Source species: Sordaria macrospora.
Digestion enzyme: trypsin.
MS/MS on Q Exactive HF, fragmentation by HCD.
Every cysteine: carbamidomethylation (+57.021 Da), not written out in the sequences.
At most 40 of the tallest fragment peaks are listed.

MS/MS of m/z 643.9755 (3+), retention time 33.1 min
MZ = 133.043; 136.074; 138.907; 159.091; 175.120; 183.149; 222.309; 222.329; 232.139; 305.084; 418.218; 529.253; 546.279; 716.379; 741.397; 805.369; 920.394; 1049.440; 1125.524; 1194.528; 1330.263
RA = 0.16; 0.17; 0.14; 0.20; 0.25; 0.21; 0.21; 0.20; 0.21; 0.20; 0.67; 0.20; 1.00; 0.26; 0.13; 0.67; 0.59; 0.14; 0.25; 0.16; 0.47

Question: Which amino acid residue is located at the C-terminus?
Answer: It is arginine (R).

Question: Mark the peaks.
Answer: y1 175.120; y2 232.139; y3 418.218; y4 546.279; y6 805.369; y7 920.394; y8 1049.440; b9 1125.524; y4-NH3 529.253; b6-H2O 716.379; C(cam) immonium 133.043; W immonium 159.091

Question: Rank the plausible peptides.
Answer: HERPLTFEDCVQWGR [99%]

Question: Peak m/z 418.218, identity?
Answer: That's y3 at m/z 418.218, in other words the last 3 residues (WGR), charge 1+.

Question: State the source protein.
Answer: Ubiquitin-activating enzyme E1 1 (SMACR_01774, A0A8S9A3E3), residues 673 to 687.

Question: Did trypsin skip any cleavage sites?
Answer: Zero.